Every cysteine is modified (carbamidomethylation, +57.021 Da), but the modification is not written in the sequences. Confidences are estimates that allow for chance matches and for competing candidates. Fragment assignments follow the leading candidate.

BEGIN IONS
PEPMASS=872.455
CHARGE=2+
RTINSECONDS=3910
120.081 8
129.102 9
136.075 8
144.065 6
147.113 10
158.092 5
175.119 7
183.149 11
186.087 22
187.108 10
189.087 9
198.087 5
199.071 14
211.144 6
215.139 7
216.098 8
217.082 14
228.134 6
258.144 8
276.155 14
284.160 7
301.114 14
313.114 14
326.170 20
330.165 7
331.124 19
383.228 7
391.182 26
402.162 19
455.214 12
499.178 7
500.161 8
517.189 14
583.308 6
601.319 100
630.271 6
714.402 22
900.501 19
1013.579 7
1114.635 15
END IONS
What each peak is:
| m/z | ion |
|---|---|
| 147.113 | y1 +K |
| 276.155 | y2 +E |
| 391.182 | y3 +D |
| 601.319 | y5 +PI |
| 714.402 | y6 +L |
| 900.501 | y8 +SV |
| 1013.579 | y9 +L |
| 1114.635 | y10 +T |
| 217.082 | b2 +DT |
| 331.124 | b3 +N |
| 402.162 | b4 +A |
| 517.189 | b5 +D |
| 630.271 | b6 +I |
| 129.102 | y1-H2O |
| 258.144 | y2-H2O |
| 583.308 | y5-H2O |
| 199.071 | b2-H2O |
| 313.114 | b3-H2O |
| 499.178 | b5-H2O |
| 500.161 | b5-NH3 |
| 189.087 | a2 |
| 158.092 | internal NA-CO |
| 183.149 | internal LP-CO |
| 186.087 | internal NA |
| 187.108 | internal SV |
| 198.087 | internal TN-H2O |
| 211.144 | internal LP |
| 215.139 | internal IT |
| 216.098 | internal TN |
| 301.114 | internal NAD |
| 326.170 | internal PID |
| 330.165 | internal DIT |
| 455.214 | internal PIDE |
Candidate: DTNADITLSVLPIDEK (confidence 99%)
PTMs: none | Chemical formula: C75H126N18O29 | Theoretical neutral mass: 1742.8938 Da | Share of listed intensity explained: 91% | Cleavages seen: 12 of 15 | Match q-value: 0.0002 | Protein match: Glucose-1-phosphate adenylyltransferase (glgC, Q31QN4) | Location: 142-157 | Precursor neutral mass: 1742.895 Da | Order not fixed by the main ion series: D1-T2, S9-V10, P12-I13

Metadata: Origin (species): Synechococcus elongatus PCC 7942 = FACHB-805. The sample: strain: PCC 7942; material: isolated thylakoid membranes; genotype: wild type; medium: BG11; treatment: growth light (40 µmol photons m-2 s-1); time: 14 days. Digest: trypsin. Note that the instrument was Q Exactive.